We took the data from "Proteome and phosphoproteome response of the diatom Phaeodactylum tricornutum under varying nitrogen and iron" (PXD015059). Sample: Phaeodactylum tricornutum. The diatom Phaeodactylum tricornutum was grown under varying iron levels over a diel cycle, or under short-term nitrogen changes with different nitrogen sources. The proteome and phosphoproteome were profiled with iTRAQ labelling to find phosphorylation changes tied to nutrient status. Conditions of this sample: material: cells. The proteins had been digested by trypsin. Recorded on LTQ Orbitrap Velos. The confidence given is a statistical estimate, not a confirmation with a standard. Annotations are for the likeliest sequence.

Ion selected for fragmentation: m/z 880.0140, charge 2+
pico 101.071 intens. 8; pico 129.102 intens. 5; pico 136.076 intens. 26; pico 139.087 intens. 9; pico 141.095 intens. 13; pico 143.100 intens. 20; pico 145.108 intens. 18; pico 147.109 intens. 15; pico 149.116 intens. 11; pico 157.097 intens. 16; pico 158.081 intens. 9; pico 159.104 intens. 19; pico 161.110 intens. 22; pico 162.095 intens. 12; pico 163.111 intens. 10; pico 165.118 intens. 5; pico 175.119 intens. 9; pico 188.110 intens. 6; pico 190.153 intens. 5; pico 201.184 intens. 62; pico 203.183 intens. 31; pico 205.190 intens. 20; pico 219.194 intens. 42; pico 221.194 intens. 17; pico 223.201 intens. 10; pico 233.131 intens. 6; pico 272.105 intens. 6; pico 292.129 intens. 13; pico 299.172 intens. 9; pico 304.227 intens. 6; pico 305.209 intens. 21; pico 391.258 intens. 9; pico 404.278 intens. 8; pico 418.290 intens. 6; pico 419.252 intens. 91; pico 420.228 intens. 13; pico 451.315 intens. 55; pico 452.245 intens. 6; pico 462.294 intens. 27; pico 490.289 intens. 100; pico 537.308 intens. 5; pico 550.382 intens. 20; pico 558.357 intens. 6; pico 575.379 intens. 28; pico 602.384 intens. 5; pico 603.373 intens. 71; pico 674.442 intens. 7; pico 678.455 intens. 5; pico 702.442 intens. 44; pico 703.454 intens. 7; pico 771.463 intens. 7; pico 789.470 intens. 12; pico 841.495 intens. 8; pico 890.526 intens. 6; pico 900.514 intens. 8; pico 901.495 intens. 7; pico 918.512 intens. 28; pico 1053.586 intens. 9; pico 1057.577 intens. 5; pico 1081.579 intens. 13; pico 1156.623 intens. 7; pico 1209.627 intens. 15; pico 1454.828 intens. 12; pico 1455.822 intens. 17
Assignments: 451.315 -> y1 | 550.382 -> y2 | 841.495 -> y4 | 1057.577 -> y6 | 419.252 -> b1 | 490.289 -> b2 | 603.373 -> b3 | 702.442 -> b4 | 789.470 -> b5 | 918.512 -> b6 | 1081.579 -> b7 | 1209.627 -> b8 | 771.463 -> b5-H2O | 901.495 -> b6-NH3 | 391.258 -> a1 | 462.294 -> a2 | 575.379 -> a3 | 674.442 -> a4 | 1053.586 -> a7 | 292.129 -> int. YQ | 101.071 -> imm(Q) | 136.076 -> imm(Y) | 305.209 -> tag ion
Best hit: [iTRAQ8plex]-NAIVSEYQVK[iTRAQ8plex]
How sure: 99%
Next best: n/a
Mods: an iTRAQ 8-plex tag on the N-terminus and an iTRAQ 8-plex tag on K10 | Elemental formula: C65[13C]14H131N19[15N]2O23 | Precursor error: -0.1 ppm | Backbone bonds with an ion: 9 of 9 | Taxon: Phaeodactylum tricornutum | Precursor neutral mass: 1758.013 Da | Stretches of unproven order: none